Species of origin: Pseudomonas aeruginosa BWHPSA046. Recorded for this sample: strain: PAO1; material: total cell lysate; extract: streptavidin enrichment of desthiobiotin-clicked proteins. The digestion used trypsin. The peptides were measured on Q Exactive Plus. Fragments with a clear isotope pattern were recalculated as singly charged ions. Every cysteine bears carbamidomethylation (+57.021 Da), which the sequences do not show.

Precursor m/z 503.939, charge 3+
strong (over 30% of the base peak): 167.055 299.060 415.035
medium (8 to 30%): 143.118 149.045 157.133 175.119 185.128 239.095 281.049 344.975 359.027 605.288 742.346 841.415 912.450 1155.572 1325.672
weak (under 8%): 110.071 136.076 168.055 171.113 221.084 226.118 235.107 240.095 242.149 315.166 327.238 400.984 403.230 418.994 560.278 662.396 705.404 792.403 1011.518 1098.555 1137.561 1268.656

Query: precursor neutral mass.
Take the m/z, subtract 1.00728, multiply what remains by 3, and you get 1508.795 Da.

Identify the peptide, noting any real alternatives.
ALGIGSVAVHSDIDR [high, 99%]

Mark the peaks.
742.35  y6
157.13  a2
1155.57  y11
912.45  y8
841.42  y7
1325.67  y13
185.13  b2
605.29  y5
175.12  y1
242.15  b3
315.17  int GIGS
1011.52  y9
403.23  y3
110.07  imm H
1268.66  y12
1137.56  y11-H2O
1098.56  y10

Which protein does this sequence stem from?
Biotin carboxylase (F7R07_16550, A0A643I4R2), residues 29 to 43 (not unique: other genes encoding it, 6).

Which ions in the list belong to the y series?
y1, y3, y5, y6, y7, y8, y9, y10, y11, y12 and y13.

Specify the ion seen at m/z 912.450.
m/z 912.450 is assigned as y8, that is, the last 8 residues (AVHSDIDR), charge 1+.

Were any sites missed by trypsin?
None.